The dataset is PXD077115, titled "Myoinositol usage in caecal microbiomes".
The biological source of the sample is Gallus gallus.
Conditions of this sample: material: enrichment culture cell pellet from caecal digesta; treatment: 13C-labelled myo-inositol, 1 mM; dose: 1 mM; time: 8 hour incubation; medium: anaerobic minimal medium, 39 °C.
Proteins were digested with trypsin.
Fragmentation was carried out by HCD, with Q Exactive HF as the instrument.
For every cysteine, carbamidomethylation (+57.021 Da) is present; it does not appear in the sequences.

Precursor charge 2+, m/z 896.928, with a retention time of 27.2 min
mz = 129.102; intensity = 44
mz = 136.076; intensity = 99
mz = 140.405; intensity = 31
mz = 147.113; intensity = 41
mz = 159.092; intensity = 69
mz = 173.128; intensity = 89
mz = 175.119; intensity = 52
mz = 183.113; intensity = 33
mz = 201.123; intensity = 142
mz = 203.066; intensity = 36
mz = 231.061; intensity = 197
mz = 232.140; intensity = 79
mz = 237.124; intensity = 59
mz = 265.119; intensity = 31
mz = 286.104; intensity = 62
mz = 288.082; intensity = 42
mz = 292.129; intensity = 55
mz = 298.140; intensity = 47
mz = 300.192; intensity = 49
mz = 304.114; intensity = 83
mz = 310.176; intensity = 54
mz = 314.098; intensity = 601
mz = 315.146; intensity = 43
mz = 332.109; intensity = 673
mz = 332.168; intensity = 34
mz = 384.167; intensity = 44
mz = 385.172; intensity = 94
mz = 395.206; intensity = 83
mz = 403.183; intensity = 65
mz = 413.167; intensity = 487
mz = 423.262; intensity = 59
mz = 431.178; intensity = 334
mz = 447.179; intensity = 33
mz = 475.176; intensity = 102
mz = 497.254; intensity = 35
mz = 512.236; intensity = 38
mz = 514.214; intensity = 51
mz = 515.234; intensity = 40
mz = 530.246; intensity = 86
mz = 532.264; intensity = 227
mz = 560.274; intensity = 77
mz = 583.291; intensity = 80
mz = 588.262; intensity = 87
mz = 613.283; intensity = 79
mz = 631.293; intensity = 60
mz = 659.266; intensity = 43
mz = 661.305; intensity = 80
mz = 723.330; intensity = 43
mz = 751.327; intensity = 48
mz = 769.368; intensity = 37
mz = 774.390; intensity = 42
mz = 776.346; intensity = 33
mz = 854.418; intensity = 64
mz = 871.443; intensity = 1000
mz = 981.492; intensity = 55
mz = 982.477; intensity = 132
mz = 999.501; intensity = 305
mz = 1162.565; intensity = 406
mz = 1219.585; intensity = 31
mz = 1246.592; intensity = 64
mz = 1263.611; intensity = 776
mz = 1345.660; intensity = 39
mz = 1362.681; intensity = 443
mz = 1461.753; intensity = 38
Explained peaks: 136.08 (imm(Y)); 173.13 (internal TV-CO); 175.12 (y1); 183.11 (internal TV-H2O); 201.12 (internal TV); 203.07 (a2); 231.06 (b2); 232.14 (y2); 237.12 (internal TY-CO); 265.12 (internal TY); 292.13 (internal YQ); 300.19 (internal TVV); 304.11 (a3); 314.10 (b3-H2O); 332.11 (b3); 395.21 (y3); 403.18 (a4); 413.17 (b4-H2O); 431.18 (b4); 512.24 (b5-H2O); 515.23 (y4-NH3); 530.25 (b5); 532.26 (y4); 613.28 (b6-H2O); 631.29 (b6); 661.31 (y5); 774.39 (y6); 776.35 (b7-H2O); 854.42 (y7-NH3); 871.44 (y7); 981.49 (y8-H2O); 982.48 (y8-NH3); 999.50 (y8); 1162.57 (y9); 1246.59 (y10-NH3); 1263.61 (y10); 1345.66 (y11-NH3); 1362.68 (y11); 1461.75 (y12)
Match: DDTVVTYQPLEHYGR (high, 99%)
Matched intensity: 85%
Bond coverage: 13 of 14
From protein: CUB and zona pellucida like domains 1 (CUZD1, A0A8V0X6T3)
Taxon: Gallus gallus
Order not fixed by the main ion series: none